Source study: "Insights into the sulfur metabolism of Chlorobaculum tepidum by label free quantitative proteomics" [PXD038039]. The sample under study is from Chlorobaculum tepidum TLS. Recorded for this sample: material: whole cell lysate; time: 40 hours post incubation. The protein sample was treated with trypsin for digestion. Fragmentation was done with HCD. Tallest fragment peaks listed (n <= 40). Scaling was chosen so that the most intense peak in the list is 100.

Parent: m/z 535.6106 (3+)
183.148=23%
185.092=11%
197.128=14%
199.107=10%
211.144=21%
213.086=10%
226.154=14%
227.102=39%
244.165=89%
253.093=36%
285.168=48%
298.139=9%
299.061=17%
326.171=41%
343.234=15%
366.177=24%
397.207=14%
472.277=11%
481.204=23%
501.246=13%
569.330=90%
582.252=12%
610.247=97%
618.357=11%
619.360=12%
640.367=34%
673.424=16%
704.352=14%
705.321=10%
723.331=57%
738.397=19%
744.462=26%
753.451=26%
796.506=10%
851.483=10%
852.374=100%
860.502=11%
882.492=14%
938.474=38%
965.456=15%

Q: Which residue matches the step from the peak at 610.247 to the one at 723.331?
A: Delta = 113.084; match: leucine or isoleucine (L/I) (residue mass 113.084).

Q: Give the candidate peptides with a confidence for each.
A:
  DHLDEIELAPEVPK 99%

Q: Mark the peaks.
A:
int VP 197.128
int PE-CO 199.107
y2-H2O 226.154
int PE 227.102
y2 244.165
b2 253.093
y5++ 285.168
int APE 298.139
int PEV 326.171
y3 343.234
b3 366.177
int APEV 397.207
y4 472.277
b4 481.204
y5 569.330
a5 582.252
b5 610.247
y6 640.367
b6-H2O 705.321
b6 723.331
y7 753.451
b7 852.374
y8 882.492
b8 965.456